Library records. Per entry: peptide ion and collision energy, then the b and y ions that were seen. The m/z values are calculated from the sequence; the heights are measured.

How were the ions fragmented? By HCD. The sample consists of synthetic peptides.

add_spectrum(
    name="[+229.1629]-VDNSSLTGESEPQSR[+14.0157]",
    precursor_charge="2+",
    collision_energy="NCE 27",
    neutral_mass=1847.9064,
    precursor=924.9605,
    mz_array=[189.13,329.24,444.27,501.28,558.31,645.34,717.35,732.37,845.46,846.40,946.50,1004.46,1132.57,1204.58,1291.61,1348.64,1405.66,1520.68],
    intensity_array=[23.0,41.0,93.0,100.0,14.0,11.0,33.0,16.0,23.0,5.0,19.0,23.0,20.0,14.0,7.0,58.0,32.0,15.0],
    annotation=["y1","b1","b2","y4","b3","b4","y6","b5","b6","y7","b7","y9","b9","y11","y12","b11","y13","y14"]
)

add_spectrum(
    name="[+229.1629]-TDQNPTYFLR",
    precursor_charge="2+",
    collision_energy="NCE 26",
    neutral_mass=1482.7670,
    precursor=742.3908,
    mz_array=[175.12,446.24,574.30,688.35,796.44,886.45,910.48,1038.54,1049.51,1153.56,1196.58,1309.66],
    intensity_array=[66.0,100.0,14.0,50.0,31.0,17.0,12.0,92.0,33.0,28.0,33.0,33.0],
    annotation=["y1","b2","b3","b4","y6","b6","y7","y8","b7","y9","b8","b9"]
)

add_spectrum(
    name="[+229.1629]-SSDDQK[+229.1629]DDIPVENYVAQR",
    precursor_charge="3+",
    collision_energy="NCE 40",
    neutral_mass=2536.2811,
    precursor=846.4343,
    mz_array=[175.12,303.18,317.20,374.21,404.23,440.22,473.28,519.26,560.31,617.82,634.29,636.35,675.33,731.87,750.39,762.35,780.40,829.94,879.43,888.48,894.46,951.48,952.51,978.50,1010.02,1075.55,1188.64,1303.66,1349.66,1418.69],
    intensity_array=[42.0,4.0,17.0,9.0,5.0,10.0,5.0,23.0,6.0,22.0,34.0,6.0,100.0,25.0,17.0,9.0,5.0,6.0,8.0,4.0,10.0,9.0,11.0,7.0,3.0,60.0,39.0,13.0,6.0,4.0],
    annotation=["y1","y2","b1","y3","b2","y7 2+","y4","b3","b6 2+","b7 2+","b4","y5","b8 2+","b9 2+","y6","b5","b10 2+","b11 2+","y7","y13 2+","b12 2+","b13 2+","y14 2+","y8","y15 2+","y9","y10","y11","b8","y12"]
)

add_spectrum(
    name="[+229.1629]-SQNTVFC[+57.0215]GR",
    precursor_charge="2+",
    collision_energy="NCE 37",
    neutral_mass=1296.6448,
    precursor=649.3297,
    mz_array=[175.12,232.14,317.20,392.17,445.26,539.24,559.30,638.31,660.35,739.36,759.42,853.40,906.49,981.46,1066.52],
    intensity_array=[54.0,22.0,36.0,15.0,24.0,27.0,37.0,19.0,91.0,23.0,100.0,31.0,53.0,28.0,18.0],
    annotation=["y1","y2","b1","y3","b2","y4","b3","y5","b4","y6","b5","y7","b6","y8","b7"]
)

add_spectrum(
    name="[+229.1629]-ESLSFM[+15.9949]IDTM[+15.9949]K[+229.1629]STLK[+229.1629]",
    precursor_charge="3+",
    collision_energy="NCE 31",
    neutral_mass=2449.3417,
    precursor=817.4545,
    mz_array=[359.21,376.28,446.24,489.36,517.85,559.33,590.41,591.37,641.89,646.36,677.44,699.41,755.95,793.43,829.47,887.46,903.00,940.46,946.52,1034.70,1046.58,1053.55,1168.58],
    intensity_array=[38.9,50.0,22.2,22.2,16.7,22.2,16.7,11.1,100.0,27.8,27.8,11.1,5.6,22.2,5.6,11.1,5.6,11.1,5.6,5.6,11.1,5.6,38.9],
    annotation=["b1","y1","b2","y2","y5 2+","b3","y3","y6 2+","y7 2+","b4","y4","y8 2+","y9 2+","b5","y10 2+","b11 2+","y11 2+","b6","y12 2+","y5","y14 2+","b7","b8"]
)

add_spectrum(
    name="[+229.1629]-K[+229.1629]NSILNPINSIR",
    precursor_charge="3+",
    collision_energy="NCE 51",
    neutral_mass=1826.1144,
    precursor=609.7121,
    mz_array=[175.12,288.20,294.22,351.24,375.24,394.76,451.30,489.28,507.84,564.86,587.43,602.36,699.41,701.47,788.50,813.46,901.59,926.54,1126.66],
    intensity_array=[79.0,15.0,10.0,37.0,13.0,100.0,62.0,20.0,40.0,47.0,8.0,17.0,32.0,14.0,13.0,10.0,5.0,10.0,3.0],
    annotation=["y1","y2","b1 2+","b2 2+","y3","b3 2+","b4 2+","y4","b5 2+","b6 2+","b1","y5","y6","b2","b3","y7","b4","y8","y10"]
)

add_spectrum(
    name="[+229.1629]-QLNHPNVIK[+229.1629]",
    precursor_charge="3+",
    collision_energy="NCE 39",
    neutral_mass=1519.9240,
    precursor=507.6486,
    mz_array=[245.18,358.23,361.71,376.28,400.27,410.24,467.26,468.80,471.31,489.36,516.79,573.34,582.36,585.36,588.43,702.47,722.41,799.52],
    intensity_array=[1.0,27.0,17.0,89.0,13.0,3.0,26.0,2.0,28.0,81.0,6.0,2.0,2.0,100.0,40.0,29.0,36.0,20.0],
    annotation=["y2 2+","b1","b4 2+","y1","y5 2+","b5 2+","b6 2+","y6 2+","b2","y2","b7 2+","b8 2+","y8 2+","b3","y3","y4","b4","y5"]
)

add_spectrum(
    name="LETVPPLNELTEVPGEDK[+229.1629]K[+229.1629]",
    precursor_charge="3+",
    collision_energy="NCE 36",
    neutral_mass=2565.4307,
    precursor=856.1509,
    mz_array=[243.13,344.18,367.27,376.28,424.78,566.34,615.88,680.40,730.92,733.53,787.46,851.98,909.01,965.55,993.53,1014.07,1062.60,1131.68,1230.75,1460.84],
    intensity_array=[48.6,35.1,21.6,37.8,5.4,62.2,16.2,10.8,27.0,21.6,21.6,10.8,13.5,10.8,24.3,13.5,81.0,100.0,10.8,10.8],
    annotation=["b2","b3","y2 2+","y1","y3 2+","y6 2+","y7 2+","y8 2+","y9 2+","y2","y10 2+","y11 2+","y12 2+","y13 2+","b9","y14 2+","y15 2+","y6","y7","y9"]
)

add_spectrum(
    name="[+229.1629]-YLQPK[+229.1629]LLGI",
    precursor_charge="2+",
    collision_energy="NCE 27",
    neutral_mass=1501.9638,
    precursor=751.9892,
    mz_array=[393.23,506.32,544.85,601.39,634.38,657.93,686.44,772.55,869.60,997.66,1110.74],
    intensity_array=[28.0,21.0,11.0,42.0,45.0,100.0,27.0,1.0,29.0,8.0,8.0],
    annotation=["b1","b2","b5 2+","b6 2+","b3","b7 2+","b8 2+","y5","y6","y7","y8"]
)

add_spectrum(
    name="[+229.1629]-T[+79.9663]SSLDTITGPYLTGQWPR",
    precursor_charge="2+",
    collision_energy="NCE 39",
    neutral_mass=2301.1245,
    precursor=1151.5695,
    mz_array=[175.12,272.17,411.18,458.25,586.31,643.33,744.38,745.39,813.36,857.46,1117.58,1174.60,1275.65,1388.73,1489.78,1604.81],
    intensity_array=[88.0,100.0,60.0,31.0,23.0,43.0,34.0,15.0,20.0,22.0,57.0,89.0,92.0,23.0,90.0,23.0],
    annotation=["y1","y2","b1","y3","y4","y5","y6","y13 2+","b5","y7","y9","y10","y11","y12","y13","y14"]
)